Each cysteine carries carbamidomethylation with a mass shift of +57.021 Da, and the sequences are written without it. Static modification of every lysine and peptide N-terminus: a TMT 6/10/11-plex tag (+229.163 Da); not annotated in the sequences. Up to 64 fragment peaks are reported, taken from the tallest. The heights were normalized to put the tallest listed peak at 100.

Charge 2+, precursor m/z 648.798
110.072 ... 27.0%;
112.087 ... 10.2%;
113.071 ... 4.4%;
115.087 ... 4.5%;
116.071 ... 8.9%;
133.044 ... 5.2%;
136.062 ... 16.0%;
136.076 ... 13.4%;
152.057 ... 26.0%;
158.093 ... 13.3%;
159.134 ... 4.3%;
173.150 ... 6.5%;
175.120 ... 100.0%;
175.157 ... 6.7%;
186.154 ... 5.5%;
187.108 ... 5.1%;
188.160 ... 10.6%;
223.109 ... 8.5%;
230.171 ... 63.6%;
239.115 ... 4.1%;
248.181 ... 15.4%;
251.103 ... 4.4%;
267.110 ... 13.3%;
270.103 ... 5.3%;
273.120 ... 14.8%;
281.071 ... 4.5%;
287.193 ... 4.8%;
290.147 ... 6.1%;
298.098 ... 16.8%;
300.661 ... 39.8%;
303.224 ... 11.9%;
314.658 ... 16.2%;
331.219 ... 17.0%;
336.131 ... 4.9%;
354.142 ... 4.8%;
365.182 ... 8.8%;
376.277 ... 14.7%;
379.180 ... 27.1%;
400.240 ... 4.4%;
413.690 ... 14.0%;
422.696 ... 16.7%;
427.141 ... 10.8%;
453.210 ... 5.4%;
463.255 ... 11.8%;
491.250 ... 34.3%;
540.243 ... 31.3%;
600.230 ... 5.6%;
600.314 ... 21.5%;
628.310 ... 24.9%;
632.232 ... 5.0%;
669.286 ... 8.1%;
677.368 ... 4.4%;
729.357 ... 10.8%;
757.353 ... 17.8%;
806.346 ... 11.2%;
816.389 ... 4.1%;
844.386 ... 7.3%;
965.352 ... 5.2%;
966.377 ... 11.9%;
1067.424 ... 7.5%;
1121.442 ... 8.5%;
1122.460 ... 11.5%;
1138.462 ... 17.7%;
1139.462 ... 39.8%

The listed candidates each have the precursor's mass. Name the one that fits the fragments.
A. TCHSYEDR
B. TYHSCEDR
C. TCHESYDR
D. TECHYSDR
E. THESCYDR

Which one? C, TCHESYDR. A count of matched b and y ions gives 9 for A, 5 for B, 14 for C, 8 for D and 8 for E.

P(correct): 99%
Ion assignments:
  110.072 H immonium
  112.087 R-NH3 immonium
  133.044 C(cam) immonium
  136.076 Y immonium
  158.093 y1-NH3
  175.120 y1
  223.109 int SY-CO
  230.171 cleaved tag
  239.115 int HE-CO
  251.103 int SY
  267.110 int HE
  270.103 int CH-CO
  273.120 y2-NH3
  290.147 y2
  298.098 int CH
  303.224 a1
  331.219 b1
  336.131 int HES-H2O
  354.142 int HES
  379.180 b4^2
  413.690 b5-H2O^2
  422.696 b5^2
  427.141 int CHE
  453.210 y3
  463.255 a2
  491.250 b2
  540.243 y4
  600.314 a3
  628.310 b3
  669.286 y5
  729.357 a4
  757.353 b4
  806.346 y6
  816.389 a5
  844.386 b5
  966.377 y7